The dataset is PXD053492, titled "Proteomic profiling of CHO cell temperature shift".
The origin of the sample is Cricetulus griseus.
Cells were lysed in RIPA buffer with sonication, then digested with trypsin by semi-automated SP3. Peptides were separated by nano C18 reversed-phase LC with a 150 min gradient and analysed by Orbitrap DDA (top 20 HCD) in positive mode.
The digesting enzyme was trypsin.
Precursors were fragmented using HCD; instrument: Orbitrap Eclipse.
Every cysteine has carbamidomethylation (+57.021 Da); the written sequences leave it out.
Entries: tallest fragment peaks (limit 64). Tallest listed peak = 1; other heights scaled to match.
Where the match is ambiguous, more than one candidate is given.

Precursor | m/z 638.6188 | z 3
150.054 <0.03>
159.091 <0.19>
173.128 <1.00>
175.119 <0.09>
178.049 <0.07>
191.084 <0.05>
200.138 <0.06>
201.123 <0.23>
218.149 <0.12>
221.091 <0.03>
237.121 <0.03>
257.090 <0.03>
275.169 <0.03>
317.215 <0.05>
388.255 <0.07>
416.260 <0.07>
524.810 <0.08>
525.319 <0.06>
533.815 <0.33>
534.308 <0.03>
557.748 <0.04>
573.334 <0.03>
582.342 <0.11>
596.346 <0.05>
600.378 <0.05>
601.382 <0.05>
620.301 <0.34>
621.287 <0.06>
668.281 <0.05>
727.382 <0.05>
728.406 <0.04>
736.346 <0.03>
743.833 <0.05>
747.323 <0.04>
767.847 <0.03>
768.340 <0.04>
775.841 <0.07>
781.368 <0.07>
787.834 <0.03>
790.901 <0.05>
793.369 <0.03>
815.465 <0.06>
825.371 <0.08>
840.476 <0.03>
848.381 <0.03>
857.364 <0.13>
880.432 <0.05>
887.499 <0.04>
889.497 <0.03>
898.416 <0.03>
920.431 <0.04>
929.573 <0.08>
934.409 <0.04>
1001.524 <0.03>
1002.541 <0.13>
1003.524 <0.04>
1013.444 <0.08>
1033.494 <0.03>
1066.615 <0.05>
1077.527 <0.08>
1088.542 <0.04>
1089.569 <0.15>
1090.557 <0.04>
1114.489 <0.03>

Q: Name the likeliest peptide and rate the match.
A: TVYGGGCSEM[Oxidation]LM[Oxidation]AHAVAK (99%)

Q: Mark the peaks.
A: 173.128 [a2], 200.138 [y2-H2O], 201.123 [b2], 218.149 [y2], 317.215 [y3], 388.255 [y4], 525.319 [y5], 596.346 [y6], 747.323 [y14^2+], 775.841 [y15^2+], 825.371 [y16-CH4SO^2+], 848.381 [y16-H2O^2+], 857.364 [y16^2+], 1003.524 [y9]

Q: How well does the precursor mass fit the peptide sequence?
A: Using the theoretical m/z of 638.6233, one obtains an error of -7.1 ppm.

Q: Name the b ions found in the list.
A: b2.

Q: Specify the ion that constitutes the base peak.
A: The m/z 173.128 peak is a2, meaning the first 2 residues (TV), charge 1+, minus CO.

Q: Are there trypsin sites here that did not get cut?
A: The peptide contains none.